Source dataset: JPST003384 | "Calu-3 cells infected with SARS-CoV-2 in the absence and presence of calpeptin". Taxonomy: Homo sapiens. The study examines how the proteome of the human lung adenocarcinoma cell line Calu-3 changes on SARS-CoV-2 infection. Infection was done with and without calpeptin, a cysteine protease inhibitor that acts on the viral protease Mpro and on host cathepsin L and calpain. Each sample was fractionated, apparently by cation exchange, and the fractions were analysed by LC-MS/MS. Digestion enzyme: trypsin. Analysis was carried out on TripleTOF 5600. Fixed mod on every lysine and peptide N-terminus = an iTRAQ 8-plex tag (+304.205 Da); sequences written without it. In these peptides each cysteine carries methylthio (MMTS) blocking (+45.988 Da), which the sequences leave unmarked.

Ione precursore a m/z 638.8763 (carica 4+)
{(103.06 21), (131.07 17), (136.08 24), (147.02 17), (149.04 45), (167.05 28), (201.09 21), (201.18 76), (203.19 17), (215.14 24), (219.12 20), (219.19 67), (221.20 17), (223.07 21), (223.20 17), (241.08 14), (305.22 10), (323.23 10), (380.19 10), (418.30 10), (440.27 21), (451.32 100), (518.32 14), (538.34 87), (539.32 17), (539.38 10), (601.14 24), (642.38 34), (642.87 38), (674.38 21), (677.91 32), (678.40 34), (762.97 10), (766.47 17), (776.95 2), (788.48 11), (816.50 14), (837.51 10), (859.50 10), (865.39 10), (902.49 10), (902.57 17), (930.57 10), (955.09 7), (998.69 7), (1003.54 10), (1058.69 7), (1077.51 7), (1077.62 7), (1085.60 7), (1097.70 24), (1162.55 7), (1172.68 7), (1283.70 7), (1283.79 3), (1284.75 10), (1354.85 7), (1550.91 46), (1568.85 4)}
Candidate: LRELPLAADALTFAEVSK (prob. 99%)
Monoisotopic mass: 2551.4835 Da
Bonds covered: 9 of 17
Taxon: Homo sapiens
Observed mass: 2551.476 Da
Ions assigned: 451.32 = y1 | 538.34 = y2 | 766.47 = y4 | 837.51 = y5 | 1085.60 = y7 | 418.30 = b1 | 1097.70 = b7 | 642.38 = b9^2 | 677.91 = b10^2 | 1550.91 = b12-H2O